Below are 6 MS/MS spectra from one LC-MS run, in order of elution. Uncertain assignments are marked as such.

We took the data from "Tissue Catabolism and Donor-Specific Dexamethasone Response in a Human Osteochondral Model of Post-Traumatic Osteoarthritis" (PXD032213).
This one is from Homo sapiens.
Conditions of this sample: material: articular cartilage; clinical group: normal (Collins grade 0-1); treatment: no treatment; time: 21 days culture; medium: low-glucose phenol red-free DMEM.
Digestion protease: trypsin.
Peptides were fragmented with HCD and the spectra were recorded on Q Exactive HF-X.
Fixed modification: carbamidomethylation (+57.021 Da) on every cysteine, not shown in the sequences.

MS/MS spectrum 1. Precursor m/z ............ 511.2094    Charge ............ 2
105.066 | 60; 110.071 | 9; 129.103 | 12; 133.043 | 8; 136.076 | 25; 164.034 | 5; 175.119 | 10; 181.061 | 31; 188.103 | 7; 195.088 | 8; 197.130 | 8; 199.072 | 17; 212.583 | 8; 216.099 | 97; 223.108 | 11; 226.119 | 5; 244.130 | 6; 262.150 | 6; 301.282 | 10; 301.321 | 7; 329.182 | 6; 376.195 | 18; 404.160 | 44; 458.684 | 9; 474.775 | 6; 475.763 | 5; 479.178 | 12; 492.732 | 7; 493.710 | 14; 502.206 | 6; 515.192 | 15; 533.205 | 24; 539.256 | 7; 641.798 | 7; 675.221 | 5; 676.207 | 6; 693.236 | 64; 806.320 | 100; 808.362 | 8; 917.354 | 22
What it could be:
1. SQLCECD[Dehydrated]K - 0.90
Theoretical neutral mass: 1020.4005 Da | Mass error: +3.7 ppm | Cleavages seen: 5 of 7 | Taxon: Homo sapiens | Order not fixed by the main ion series: S1-Q2, D7-K8
Explained peaks: 129.103: y1-H2O, 133.043: immonium C(cam), 188.103: a2, 199.072: b2-NH3, 216.099: b2, 226.119: y2-H2O, 244.130: y2, 329.182: b3, 404.160: y3, 458.684: y7-H2O^2, 502.206: precursor-H2O^2, 515.192: y4-H2O, 533.205: y4, 675.221: y5-H2O, 676.207: y5-NH3, 693.236: y5, 806.320: y6, 917.354: y7-NH3

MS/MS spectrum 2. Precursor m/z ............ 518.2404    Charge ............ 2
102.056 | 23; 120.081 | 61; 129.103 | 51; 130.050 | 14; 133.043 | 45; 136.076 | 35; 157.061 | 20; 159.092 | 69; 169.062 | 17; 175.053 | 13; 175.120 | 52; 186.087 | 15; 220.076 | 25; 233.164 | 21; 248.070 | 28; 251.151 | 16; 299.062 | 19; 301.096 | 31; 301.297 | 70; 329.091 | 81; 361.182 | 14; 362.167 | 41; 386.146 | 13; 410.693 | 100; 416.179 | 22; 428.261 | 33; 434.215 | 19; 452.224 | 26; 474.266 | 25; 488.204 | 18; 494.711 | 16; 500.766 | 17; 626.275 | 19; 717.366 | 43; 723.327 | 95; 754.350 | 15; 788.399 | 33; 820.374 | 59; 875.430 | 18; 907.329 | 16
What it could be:
1. CSAGWLADR - 0.99
Theoretical neutral mass: 1034.4604 Da | Mass error: +5.7 ppm | Cleavages seen: 6 of 8 | Taxon: Homo sapiens | Order not fixed by the main ion series: G4-W5, A7-D8
Explained peaks: 133.043: a1, 159.092: immonium W, 175.120: y1, 220.076: a2, 248.070: b2, 301.096: b3-H2O, 361.182: y3, 474.266: y4, 717.366: y6, 788.399: y7, 875.430: y8

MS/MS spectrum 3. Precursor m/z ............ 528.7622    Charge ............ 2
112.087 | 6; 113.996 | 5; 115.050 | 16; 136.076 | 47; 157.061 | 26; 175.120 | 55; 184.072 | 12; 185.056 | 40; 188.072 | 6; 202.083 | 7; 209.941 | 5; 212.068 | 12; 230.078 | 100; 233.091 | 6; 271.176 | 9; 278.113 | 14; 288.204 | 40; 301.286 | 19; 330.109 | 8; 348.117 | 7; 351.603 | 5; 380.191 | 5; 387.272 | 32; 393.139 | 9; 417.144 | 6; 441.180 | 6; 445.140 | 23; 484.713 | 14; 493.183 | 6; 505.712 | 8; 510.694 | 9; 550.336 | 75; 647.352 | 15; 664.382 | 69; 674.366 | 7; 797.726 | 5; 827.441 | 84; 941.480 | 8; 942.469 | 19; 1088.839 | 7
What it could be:
1. NN[Deamidated]YNYVIR - 0.85
2. N[Deamidated]NYNYVIR - 0.10
The peaks do not settle the modification site.
Theoretical neutral mass: 1055.5036 Da | Mass error: +5.9 ppm | Cleavages seen: 7 of 7 | Taxon: Homo sapiens | Order not fixed by the main ion series: none
Explained peaks for the leading candidate: 112.087: immonium R-NH3, 136.076: immonium Y, 175.120: y1, 202.083: a2, 212.068: b2-H2O, 230.078: b2, 271.176: y2-NH3, 278.113: int YN, 288.204: y2, 387.272: y3, 393.139: b3, 441.180: int YNY, 550.336: y4, 647.352: y5-NH3, 664.382: y5, 827.441: y6, 942.469: y7

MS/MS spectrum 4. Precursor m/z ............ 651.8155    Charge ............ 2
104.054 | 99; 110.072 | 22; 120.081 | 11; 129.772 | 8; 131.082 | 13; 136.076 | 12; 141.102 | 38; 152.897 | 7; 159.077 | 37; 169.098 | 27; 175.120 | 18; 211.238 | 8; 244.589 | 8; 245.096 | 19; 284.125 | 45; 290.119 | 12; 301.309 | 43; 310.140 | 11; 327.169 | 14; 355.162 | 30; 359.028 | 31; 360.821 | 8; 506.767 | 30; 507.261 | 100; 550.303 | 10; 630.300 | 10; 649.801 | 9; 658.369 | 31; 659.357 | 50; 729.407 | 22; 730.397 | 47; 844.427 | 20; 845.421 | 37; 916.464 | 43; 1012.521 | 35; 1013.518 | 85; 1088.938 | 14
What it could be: none found

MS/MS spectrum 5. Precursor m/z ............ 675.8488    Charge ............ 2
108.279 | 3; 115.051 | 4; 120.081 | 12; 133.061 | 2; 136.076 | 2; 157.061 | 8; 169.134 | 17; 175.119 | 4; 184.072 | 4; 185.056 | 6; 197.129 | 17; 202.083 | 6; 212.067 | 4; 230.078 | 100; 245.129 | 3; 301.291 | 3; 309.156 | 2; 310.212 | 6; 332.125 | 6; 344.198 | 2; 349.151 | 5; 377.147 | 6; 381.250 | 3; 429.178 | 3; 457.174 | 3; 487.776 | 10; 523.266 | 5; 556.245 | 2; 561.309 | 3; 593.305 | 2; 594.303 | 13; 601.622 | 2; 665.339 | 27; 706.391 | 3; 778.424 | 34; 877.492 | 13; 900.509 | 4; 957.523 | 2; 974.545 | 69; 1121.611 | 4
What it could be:
1. NN[Deamidated]FPVLAANSFR - 0.90
2. N[Deamidated]NFPVLAANSFR - 0.10
The peaks do not settle the modification site.
Theoretical neutral mass: 1349.6728 Da | Mass error: +7.6 ppm | Cleavages seen: 8 of 11 | Taxon: Homo sapiens | Order not fixed by the main ion series: N1-N2, N9-F11
Explained peaks for the leading candidate: 120.081: immonium F, 169.134: int PV-CO, 175.119: y1, 197.129: int PV, 202.083: a2, 212.067: b2-H2O, 230.078: b2, 245.129: int FP, 310.212: int PVL, 344.198: int FPV, 349.151: a3, 377.147: b3, 381.250: int PVLA, 457.174: b4-NH3, 487.776: y9^2, 523.266: y4, 556.245: b5-NH3, 561.309: y10^2, 594.303: y5, 665.339: y6, 778.424: y7, 877.492: y8, 957.523: y9-NH3, 974.545: y9, 1121.611: y10

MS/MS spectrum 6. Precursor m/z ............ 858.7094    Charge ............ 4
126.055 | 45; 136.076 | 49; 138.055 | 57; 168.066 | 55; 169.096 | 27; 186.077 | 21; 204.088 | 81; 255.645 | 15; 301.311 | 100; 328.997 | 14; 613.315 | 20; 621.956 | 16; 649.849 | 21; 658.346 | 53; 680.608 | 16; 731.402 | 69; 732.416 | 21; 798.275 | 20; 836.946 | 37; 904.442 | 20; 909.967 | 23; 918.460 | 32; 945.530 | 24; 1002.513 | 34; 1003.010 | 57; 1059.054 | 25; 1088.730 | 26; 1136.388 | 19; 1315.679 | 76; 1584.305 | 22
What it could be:
1. VRVNSAYQDKVSLPN[Deamidated]YPAIPSDATLEVQSLR - 0.25
2. VRVN[Deamidated]SAYQDKVSLPNYPAIPSDATLEVQSLR - 0.25
3. VRVNSAYQ[Deamidated]DKVSLPNYPAIPSDATLEVQSLR - 0.05
The peaks do not settle the modification site.
Explained peaks for the leading candidate: 136.076: immonium Y, 658.346: y12^2, 731.402: y6, 836.946: b15^2, 918.460: b16^2, 945.530: y8, 1002.513: b18^2, 1003.010: b18^2 iso1, 1059.054: b19^2, 1315.679: y12